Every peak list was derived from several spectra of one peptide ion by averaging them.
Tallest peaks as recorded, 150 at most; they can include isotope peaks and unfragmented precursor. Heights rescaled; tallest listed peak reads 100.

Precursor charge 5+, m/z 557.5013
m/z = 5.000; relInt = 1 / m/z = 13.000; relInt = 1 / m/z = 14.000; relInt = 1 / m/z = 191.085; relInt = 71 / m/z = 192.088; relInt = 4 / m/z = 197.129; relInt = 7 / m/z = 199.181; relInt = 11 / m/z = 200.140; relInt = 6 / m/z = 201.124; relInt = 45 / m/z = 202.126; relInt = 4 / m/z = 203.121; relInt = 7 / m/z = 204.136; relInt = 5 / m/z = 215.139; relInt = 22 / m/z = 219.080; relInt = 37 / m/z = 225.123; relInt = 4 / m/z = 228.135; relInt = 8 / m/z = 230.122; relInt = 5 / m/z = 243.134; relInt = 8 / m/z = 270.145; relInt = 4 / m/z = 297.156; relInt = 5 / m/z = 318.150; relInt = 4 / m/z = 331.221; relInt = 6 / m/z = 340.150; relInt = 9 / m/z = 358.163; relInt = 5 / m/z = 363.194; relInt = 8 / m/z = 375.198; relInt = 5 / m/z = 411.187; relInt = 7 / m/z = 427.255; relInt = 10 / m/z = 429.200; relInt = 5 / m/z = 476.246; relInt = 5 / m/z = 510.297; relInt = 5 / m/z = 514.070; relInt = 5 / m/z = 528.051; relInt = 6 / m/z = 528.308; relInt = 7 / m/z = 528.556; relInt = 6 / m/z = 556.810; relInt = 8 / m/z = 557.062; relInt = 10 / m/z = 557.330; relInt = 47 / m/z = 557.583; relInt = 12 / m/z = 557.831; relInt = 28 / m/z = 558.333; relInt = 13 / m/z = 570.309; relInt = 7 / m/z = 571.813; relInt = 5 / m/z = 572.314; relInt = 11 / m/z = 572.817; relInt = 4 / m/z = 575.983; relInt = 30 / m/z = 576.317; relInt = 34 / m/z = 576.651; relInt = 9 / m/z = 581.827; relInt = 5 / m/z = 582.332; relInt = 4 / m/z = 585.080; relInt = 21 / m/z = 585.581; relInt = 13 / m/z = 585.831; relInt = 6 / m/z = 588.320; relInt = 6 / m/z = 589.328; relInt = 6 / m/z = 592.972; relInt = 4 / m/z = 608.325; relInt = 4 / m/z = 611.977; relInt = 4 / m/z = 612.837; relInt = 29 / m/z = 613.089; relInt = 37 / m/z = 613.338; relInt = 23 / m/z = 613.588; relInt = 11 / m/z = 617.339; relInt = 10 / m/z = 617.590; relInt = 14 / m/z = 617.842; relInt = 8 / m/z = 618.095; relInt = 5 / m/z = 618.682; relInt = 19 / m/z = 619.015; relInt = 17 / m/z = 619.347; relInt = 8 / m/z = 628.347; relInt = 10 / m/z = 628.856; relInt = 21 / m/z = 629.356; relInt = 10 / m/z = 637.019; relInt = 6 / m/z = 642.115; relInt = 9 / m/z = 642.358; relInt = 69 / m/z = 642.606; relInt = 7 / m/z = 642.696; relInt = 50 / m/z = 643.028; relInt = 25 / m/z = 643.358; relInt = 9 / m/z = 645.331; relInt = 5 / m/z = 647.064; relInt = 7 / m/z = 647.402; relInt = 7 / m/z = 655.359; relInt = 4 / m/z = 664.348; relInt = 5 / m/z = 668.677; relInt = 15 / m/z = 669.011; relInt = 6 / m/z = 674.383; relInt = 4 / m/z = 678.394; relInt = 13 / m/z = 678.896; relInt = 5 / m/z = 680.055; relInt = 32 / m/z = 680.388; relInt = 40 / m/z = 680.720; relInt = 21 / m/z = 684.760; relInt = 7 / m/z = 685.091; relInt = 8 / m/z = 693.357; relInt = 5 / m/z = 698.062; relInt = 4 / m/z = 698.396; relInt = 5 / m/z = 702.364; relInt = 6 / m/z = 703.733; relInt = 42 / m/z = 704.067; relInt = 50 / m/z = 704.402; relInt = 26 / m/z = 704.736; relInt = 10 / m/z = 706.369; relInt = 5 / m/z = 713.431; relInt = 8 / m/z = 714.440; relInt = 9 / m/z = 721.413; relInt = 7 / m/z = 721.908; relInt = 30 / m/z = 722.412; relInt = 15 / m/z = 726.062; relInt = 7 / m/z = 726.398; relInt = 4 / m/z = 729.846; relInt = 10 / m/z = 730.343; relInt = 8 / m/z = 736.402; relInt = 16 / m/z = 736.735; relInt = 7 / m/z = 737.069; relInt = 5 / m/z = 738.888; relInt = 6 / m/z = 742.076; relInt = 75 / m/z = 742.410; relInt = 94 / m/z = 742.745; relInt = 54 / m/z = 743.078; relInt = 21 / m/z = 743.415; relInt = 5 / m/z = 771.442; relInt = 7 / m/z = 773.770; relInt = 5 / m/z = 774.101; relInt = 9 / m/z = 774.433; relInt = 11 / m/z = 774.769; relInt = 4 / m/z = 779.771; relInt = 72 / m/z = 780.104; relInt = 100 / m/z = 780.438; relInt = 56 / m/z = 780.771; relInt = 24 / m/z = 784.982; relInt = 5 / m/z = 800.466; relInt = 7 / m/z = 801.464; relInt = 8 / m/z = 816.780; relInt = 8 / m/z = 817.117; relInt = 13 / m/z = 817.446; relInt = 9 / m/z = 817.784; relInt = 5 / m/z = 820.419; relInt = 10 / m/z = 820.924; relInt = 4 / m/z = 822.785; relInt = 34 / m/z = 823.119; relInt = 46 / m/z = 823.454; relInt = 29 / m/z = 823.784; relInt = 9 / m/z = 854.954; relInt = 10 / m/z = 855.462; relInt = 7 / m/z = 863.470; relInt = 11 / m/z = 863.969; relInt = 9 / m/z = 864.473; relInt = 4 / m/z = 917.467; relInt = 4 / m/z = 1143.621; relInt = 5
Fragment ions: 331.221 = y2 +RR; 588.320 = y5 +GAE; 363.194 = y6++ +H; 581.827 = y11++; 655.359 = y12++ +F; 863.470 = y15++ +PYR; 575.983 = y15+++; 618.682 = y16+++ +K; 642.358 = y17+++ +A; 680.055 = y18+++ +L; 703.733 = y19+++ +A; 742.076 = y20+++ +D; 779.771 = y21+++ +L; 822.785 = y22+++ +E; 219.080 = b2 +SM; 318.150 = b3 +V; 570.309 = y5-H2O; 854.954 = y15-NH3++; 191.085 = a2; 200.140 = AK internal; 215.139 = EL-CO internal; 225.123 = EL-H2O internal; 228.135 = AGV internal; 243.134 = EL internal; 340.150 = ELD-H2O internal; 358.163 = ELD internal; 429.200 = ELDA internal; 774.433 = PYRFPL internal; 192.088 = a2 iso1; 576.317 = y15+++ iso1; 576.651 = y15+++ iso2; 582.332 = y11++ iso1; 619.015 = y16+++ iso1; 619.347 = y16+++ iso2; 642.696 = y17+++ iso1; 643.028 = y17+++ iso2; 643.358 = y17+++ iso3; 680.388 = y18+++ iso1; 680.720 = y18+++ iso2; 704.067 = y19+++ iso1; 704.402 = y19+++ iso2; 704.736 = y19+++ iso3; 742.410 = y20+++ iso1; 742.745 = y20+++ iso2; 743.078 = y20+++ iso3; 780.104 = y21+++ iso1; 780.438 = y21+++ iso2; 780.771 = y21+++ iso3; 823.119 = y22+++ iso1; 823.454 = y22+++ iso2; 823.784 = y22+++ iso3; 855.462 = y15-NH3++ iso1; 863.969 = y15++ iso1; 864.473 = y15++ iso2
Best candidate: SMVELDALAKPYRFPLAGVHGAERR
Confidence: secure
Next best: none in contention
Mods: none
Chemical formula: C124H199N37O34S
Monoisotopic mass: 2782.4701 Da
Share of listed intensity explained: 61%
Backbone bonds with an ion: 14 of 24
Stretches of unproven order: S1-M2, P11-R13, P15-V19, G21-E23

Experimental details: Derived from Escherichia coli. Fragmented by HCD.